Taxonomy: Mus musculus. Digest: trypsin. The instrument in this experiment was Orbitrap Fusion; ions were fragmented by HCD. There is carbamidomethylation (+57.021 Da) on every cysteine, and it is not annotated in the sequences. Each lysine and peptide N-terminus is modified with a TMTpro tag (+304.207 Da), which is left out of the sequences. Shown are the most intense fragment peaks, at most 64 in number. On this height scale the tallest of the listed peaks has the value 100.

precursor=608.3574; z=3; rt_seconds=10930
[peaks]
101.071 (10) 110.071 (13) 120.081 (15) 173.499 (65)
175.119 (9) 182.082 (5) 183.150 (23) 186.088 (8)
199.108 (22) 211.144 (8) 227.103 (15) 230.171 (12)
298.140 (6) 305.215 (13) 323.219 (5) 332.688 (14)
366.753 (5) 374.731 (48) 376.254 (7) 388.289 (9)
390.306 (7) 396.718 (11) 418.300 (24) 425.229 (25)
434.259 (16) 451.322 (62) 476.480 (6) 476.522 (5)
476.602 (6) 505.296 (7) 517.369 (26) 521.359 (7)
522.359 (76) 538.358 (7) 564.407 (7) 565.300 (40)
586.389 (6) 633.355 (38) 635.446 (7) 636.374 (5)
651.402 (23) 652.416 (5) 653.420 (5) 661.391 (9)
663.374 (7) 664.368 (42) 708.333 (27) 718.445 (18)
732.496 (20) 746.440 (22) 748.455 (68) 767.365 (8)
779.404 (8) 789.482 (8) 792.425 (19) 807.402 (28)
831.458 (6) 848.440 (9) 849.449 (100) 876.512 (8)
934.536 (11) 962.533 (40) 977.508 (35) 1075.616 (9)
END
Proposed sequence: EMVQGLLPEAK (confidence 99%)
Chemical formula: C69[13C]14H141N15[15N]4O23S | Calculated mass: 1822.0520 Da | Precursor mass error: -0.9 ppm | Share of listed intensity explained: 54% | Cleavages seen: 10 of 10 | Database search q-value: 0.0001 | Protein: Integrator complex subunit 11 (Ints11, Q9CWS4) | Location: 464-474 | Protein's organism: Mus musculus
Peaks accounted for:
- b(5), 849.449
- y(2), 522.359
- y(4), 748.455
- y(1), 451.322
- y(4)++, 374.731
- b(3), 664.368
- b(2), 565.300
- b(6), 962.533
- y(3), 651.402
- int(LP-CO), 183.150
- int(PE-CO), 199.108
- b(4), 792.425
- b(1), 434.259
- int(PE), 227.103
- whole tag, 305.215
- a(6), 934.536
- Imm-Q, 101.071
- b(7), 1075.616
- int(QG), 186.088
- int(LP), 211.144
- int(PEA), 298.140
- a(3), 636.374